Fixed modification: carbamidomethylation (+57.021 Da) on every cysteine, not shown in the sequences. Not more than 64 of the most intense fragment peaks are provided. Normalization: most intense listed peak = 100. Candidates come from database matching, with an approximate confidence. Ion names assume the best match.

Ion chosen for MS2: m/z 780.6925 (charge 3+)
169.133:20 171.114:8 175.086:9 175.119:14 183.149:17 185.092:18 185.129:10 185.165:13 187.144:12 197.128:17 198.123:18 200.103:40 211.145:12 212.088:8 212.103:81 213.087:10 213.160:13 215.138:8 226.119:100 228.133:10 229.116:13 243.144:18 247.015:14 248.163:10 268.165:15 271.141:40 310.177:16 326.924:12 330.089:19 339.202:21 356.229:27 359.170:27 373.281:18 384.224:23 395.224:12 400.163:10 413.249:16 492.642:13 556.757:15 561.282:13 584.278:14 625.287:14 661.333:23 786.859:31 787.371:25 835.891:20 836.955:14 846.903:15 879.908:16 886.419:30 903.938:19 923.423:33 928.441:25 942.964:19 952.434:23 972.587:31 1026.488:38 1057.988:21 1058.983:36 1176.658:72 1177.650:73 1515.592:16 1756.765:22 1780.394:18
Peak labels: 248.163 [y2], 395.224 [y3], 661.333 [y5], 923.423 [y7], 786.859 [y12++], 1756.765 [y14], 952.434 [y15++], 1057.988 [y17++], 226.119 [b2], 584.278 [b5], 198.123 [a2], 359.170 [internal PNF], 400.163 [internal FDH]
Peptide candidates: {"PQPNFPSPEYM[Oxidation]IFDHEFTK": "75%", "PQPNFPSP[Oxidation]EYMIFDHEFTK": "10%", "none of these": "15%"}
The fragments leave the site open.
Species: Mus musculus

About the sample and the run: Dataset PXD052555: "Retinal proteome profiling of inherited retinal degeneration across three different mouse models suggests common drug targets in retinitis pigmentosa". Organism(s): Mus musculus. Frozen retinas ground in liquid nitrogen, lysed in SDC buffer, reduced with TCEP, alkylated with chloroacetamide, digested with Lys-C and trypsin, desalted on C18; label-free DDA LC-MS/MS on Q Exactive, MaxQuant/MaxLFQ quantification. Conditions of this sample: material: retina; genotype: wild type; health: healthy; time: postnatal day 38; setting: dark rearing to postnatal day 28, then cyclic light rearing for 9 days; sex: female. Proteolysis was carried out with trypsin. How were the spectra acquired? On Q Exactive, using HCD.